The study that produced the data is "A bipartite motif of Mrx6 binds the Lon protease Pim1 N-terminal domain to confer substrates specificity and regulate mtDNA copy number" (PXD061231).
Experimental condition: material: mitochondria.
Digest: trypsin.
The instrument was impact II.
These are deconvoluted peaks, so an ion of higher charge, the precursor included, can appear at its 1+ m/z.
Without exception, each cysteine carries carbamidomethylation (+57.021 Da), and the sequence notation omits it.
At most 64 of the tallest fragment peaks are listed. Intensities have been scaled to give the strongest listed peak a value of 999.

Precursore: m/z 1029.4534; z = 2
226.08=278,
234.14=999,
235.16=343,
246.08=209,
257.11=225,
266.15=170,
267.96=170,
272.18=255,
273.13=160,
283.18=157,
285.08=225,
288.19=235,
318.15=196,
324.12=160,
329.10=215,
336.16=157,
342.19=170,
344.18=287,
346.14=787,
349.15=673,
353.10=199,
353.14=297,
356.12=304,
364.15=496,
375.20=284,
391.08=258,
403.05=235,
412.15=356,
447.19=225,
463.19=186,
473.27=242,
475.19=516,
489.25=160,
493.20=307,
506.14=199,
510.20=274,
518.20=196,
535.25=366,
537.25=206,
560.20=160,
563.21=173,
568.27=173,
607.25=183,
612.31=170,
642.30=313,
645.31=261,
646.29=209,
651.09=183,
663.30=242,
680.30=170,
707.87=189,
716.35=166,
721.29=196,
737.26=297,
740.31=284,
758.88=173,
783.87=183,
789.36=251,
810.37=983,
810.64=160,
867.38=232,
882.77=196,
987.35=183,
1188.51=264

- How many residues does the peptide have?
  Length: 16 residues.

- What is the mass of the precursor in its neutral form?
  2056.892 Da. Working: subtract the proton mass 1.00728 from the m/z, then multiply by 2.

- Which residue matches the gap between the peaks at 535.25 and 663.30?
  Subtraction gives 128.05, which matches the residue mass of glutamine (Q) (128.06).

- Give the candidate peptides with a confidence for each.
  DTFENNWNNLFQWDSK
Estimated confidence: 99%

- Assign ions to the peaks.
  234.14 is y2+, 336.16 is a3+, 346.14 is b3-H2O+, 364.15 is b3+, 375.20 is int NLF, 475.19 is b4-H2O+, 489.25 is int NNLF, 493.20 is b4+, 535.25 is y4+, 607.25 is b5+, 645.31 is y5-H2O+, 646.29 is y5-NH3+, 663.30 is y5+, 721.29 is b6+, 810.37 is y6+

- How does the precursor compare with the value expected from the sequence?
  The error is +0.4 ppm relative to the theoretical m/z of 1029.4530.

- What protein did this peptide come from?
  Small ribosomal subunit protein mS41 (FYV4, P38783), residues 57 to 72.

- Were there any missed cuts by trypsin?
  It has none.

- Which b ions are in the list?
  b3, b4, b5 and b6.